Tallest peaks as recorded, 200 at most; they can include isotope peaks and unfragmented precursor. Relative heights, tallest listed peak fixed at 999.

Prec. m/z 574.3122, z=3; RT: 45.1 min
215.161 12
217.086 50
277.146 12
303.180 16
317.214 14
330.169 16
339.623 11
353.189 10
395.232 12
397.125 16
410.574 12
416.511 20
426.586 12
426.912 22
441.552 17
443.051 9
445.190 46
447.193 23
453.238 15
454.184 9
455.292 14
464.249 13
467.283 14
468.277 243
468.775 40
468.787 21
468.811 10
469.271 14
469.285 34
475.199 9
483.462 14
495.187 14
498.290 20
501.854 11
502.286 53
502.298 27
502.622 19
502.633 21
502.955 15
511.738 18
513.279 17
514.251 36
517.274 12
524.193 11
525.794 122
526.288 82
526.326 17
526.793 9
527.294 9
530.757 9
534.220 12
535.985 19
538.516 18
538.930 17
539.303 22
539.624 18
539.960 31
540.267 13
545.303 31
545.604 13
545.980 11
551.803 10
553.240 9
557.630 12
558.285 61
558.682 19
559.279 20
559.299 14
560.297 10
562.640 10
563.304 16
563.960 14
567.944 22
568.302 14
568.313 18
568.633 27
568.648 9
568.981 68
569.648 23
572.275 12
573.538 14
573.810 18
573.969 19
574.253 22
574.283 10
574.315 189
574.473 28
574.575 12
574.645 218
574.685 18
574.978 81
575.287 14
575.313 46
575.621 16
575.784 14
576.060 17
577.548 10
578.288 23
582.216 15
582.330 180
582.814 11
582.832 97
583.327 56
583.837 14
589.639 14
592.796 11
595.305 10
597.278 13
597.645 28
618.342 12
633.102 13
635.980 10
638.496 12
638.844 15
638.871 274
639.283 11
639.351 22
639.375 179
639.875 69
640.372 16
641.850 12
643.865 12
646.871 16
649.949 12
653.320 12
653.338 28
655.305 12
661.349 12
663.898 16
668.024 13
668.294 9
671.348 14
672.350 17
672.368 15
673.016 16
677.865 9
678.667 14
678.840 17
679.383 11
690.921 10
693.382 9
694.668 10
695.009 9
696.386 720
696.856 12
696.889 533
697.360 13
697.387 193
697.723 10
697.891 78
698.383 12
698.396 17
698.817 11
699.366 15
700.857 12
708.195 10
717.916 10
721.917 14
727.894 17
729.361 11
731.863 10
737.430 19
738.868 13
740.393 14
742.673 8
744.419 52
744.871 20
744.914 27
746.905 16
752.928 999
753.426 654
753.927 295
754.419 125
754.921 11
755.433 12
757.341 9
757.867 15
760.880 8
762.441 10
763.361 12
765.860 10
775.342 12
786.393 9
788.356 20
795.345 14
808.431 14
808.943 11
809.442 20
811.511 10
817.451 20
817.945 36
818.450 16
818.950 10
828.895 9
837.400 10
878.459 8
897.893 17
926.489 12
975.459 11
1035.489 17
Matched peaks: y7(2+) at 468.28; y8(2+) at 525.79; y9(2+) at 582.33; y10(2+) at 638.87; y11(2+) at 696.39; y12(2+) at 752.93; y12(3+) at 502.29; y13(2+) at 817.45; y13(3+) at 545.30; b2 at 217.09; b3 at 330.17; b4 at 445.19; b5 at 558.29; b6 at 671.35; b7 at 786.39; y4-17 at 578.29; y8-17(2+) at 517.27; y12-17(2+) at 744.42; y13-18(2+) at 808.43; y13-17(2+) at 808.94; b5-18 at 540.27; b6-18 at 653.34; b12-18(2+) at 700.86; precursor-18(3+) at 568.31; precursor-17(3+) at 568.63; precursor(3+) at 574.32; y7(2+) 13C at 468.78; y12(3+) 13C at 502.62; y12(3+) 13C2 at 502.96; precursor-18(3+) 13C at 568.65; precursor(3+) 13C at 574.65; precursor(3+) 13C2 at 574.98; precursor(3+) 13C3 at 575.31; y9(2+) 13C at 582.83; y10(2+) 13C at 639.38; y10(2+) 13C2 at 639.88; y10(2+) 13C3 at 640.37; y11(2+) 13C at 696.89; y11(2+) 13C2 at 697.39; y11(2+) 13C3 at 697.89; y12(2+) 13C at 753.43; y12(2+) 13C2 at 753.93; y13-17(2+) 13C at 809.44
Candidate: SEIDLLDIRAEYKR (confident, 99%)
Modified residues: none | Theoretical neutral mass: 1719.9155 Da | Share of listed intensity explained: 69% | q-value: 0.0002 | Species: Bos taurus | Observed mass: 1719.915 Da | Residues the ladder does not order: I8-R14

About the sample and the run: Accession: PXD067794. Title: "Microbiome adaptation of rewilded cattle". Biological source: Bos taurus. The sample: material: feces; setting: rewilded free-ranging herd, forest and coastal foraging; extract: microbial cell protein, in-gel tryptic digest. enzyme=trypsin. Instrument = timsTOF Pro.